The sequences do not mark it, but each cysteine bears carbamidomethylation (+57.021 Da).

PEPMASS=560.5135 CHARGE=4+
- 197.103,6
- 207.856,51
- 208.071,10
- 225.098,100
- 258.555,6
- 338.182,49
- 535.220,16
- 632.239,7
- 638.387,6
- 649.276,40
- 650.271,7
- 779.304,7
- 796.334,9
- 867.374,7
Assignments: 197.103 [a2]; 225.098 [b2]; 338.182 [b3]; 535.220 [y4]; 632.239 [y5-NH3]; 649.276 [y5]; 779.304 [y6-NH3]; 796.334 [y6]; 867.374 [y7]
Proposed sequence: SHIVEGKGHTYYAFNCRAE 90%
Modified residues: only the fixed ones; Formula: C98H143N29O30S; Calculated monoisotopic mass: 2238.0276 Da; Precursor mass error: -1.2 ppm; Intensity explained: 75%; Bond coverage: 6 of 18; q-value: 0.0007; Protein match: SLPTX11 (A0A646QCQ6); Location: 217-235; Neutral mass: 2238.025 Da; Order not fixed by the main ion series: S1-H2, V4-Y12, C16-E19

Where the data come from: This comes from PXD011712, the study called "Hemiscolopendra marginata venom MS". Taxonomy: Hemiscolopendra marginata. Experimental condition: material: whole venom; treatment: spiked with E. coli protein standards. Digestion protease: trypsin. These spectra were measured on Q Exactive.